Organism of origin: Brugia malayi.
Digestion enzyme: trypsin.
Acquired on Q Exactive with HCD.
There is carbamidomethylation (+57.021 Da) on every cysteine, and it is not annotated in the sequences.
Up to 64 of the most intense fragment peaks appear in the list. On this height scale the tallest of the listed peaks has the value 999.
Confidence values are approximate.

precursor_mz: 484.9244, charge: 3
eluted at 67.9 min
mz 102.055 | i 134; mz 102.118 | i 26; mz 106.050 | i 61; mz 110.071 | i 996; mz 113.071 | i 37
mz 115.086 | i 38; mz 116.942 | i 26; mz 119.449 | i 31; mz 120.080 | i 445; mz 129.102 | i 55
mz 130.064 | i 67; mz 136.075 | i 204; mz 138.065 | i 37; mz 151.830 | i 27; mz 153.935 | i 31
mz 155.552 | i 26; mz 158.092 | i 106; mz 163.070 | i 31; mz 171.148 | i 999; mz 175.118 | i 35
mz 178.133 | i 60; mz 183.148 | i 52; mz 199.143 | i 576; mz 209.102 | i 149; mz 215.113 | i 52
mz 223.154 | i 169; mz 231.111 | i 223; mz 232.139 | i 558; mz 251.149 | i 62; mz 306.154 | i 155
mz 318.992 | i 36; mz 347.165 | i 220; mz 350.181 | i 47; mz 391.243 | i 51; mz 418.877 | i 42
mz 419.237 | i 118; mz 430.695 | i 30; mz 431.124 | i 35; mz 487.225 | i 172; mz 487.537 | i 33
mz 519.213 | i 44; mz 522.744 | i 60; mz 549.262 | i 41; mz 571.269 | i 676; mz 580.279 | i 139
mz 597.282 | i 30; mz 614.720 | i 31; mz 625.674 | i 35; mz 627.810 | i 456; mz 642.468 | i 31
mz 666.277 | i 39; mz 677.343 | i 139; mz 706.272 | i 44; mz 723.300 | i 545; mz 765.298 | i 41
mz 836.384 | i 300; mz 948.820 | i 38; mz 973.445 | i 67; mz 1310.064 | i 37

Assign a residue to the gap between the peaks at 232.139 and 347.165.
That is a gap of 115.026, so it matches aspartate (D) (residue mass 115.027).

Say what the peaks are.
{"175.118": "y_1+", "232.139": "y_2+", "347.165": "y_3+", "519.213": "y_5+", "666.277": "y_6+", "723.300": "y_7+", "836.384": "y_8+", "973.445": "y_9+", "487.225": "y_9++", "522.744": "y_10++", "571.269": "y_11++", "627.810": "y_12++", "418.877": "y_12+++", "677.343": "y_13++", "199.143": "b_2+", "158.092": "y_1-NH3+", "215.113": "y_2-NH3+", "706.272": "y_7-NH3+", "171.148": "a_2+", "209.102": "internal AH", "223.154": "internal HL-CO", "251.149": "internal HL", "306.154": "internal PAH", "419.237": "internal IPAH", "110.071": "imm(H)", "120.080": "imm(F)"}

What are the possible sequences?
1. VVIPAHLGFGDDGR: 0.99